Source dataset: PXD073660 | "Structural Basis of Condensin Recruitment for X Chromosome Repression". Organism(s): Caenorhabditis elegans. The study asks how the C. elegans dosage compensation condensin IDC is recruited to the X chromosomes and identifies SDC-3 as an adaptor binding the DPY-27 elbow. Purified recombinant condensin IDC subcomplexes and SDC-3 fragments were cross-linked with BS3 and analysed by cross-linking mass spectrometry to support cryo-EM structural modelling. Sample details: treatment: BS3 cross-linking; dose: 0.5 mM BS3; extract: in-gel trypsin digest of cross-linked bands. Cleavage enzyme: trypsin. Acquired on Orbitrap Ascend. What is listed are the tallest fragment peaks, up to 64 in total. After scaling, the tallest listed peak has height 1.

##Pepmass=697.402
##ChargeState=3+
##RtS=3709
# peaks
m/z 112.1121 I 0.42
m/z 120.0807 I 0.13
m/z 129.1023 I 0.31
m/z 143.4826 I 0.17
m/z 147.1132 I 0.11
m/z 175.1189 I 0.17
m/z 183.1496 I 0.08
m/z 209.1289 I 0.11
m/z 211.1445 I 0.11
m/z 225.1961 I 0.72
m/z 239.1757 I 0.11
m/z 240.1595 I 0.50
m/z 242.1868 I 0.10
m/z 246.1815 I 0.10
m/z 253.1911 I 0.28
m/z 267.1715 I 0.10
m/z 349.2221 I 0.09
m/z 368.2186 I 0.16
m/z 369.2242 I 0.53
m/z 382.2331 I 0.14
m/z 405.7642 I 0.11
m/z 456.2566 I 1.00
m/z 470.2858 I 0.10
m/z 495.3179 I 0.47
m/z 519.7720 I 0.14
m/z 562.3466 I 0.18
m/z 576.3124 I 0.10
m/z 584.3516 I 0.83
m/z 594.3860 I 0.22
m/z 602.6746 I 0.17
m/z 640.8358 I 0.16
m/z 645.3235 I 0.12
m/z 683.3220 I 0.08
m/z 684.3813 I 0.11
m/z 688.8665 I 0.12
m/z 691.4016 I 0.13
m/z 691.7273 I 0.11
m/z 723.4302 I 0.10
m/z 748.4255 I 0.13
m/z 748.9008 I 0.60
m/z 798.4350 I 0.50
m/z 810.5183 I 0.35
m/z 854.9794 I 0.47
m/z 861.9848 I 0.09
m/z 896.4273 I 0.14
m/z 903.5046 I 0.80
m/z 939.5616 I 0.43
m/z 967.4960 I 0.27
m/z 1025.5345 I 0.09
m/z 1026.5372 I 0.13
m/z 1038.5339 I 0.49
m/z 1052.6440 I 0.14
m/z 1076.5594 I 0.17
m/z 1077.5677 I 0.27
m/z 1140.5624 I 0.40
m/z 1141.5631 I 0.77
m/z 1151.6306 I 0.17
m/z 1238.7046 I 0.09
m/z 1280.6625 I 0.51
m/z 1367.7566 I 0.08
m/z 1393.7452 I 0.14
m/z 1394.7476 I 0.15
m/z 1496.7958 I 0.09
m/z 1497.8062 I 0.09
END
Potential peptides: {"KK[Formyl]PLVEEDALEILKSPPR": "80%", "K[Formyl]KPLVEEDALEILKSPPR": "5%"}
From protein: Condensin complex subunit capg-1 (capg-1, G5EFJ4)
Protein positions: 1101-1118
Organism: Caenorhabditis elegans
Measured neutral mass: 2089.184 Da
Fragment ions, taking the likeliest candidate:
- y1, 175.1189
- int(PL-CO), 183.1496
- int(PL), 211.1445
- int(LK), 242.1868
- y6²⁺, 349.2221
- y3, 369.2242
- y7²⁺, 405.7642
- y4, 456.2566
- y8²⁺, 470.2858
- b9²⁺, 519.7720
- y10²⁺, 562.3466
- b10²⁺, 576.3124
- y5, 584.3516
- b5, 594.3860
- y16³⁺, 602.6746
- b11²⁺, 640.8358
- int(PLVEED), 683.3220
- y12²⁺, 684.3813
- b12-NH3²⁺, 688.8665
- p-H2O³⁺, 691.4016
- p-NH3³⁺, 691.7273
- b6, 723.4302
- y13²⁺, 748.9008
- y14²⁺, 798.4350
- y7, 810.5183
- y15²⁺, 854.9794
- y16²⁺, 903.5046
- y8, 939.5616
- b8, 967.4960
- b9, 1038.5339
- y9, 1052.6440
- b10, 1151.6306
- y11, 1238.7046
- b11, 1280.6625
- y12, 1367.7566
- b12, 1393.7452
- b12 iso1, 1394.7476
- y13, 1496.7958
- y13 iso1, 1497.8062